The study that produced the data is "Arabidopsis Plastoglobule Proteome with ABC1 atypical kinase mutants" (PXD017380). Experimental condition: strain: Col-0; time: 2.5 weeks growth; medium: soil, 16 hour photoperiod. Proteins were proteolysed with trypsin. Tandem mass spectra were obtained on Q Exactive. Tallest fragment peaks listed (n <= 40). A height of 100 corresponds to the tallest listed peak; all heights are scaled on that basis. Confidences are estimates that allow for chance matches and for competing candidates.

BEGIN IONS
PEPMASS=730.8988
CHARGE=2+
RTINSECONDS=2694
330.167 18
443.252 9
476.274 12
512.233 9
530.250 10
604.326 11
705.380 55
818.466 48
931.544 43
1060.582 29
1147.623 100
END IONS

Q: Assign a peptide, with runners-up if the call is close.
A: {"AEISELITQLESK": 0.99}

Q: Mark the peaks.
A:
1147.623	y10+
705.380	y6+
818.466	y7+
931.544	y8+
1060.582	y9+
330.167	internal EIS
476.274	y4+
604.326	y5+
530.250	b5+
443.252	internal ISEL
512.233	b5-H2O+

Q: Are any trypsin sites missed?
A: No missed cleavages.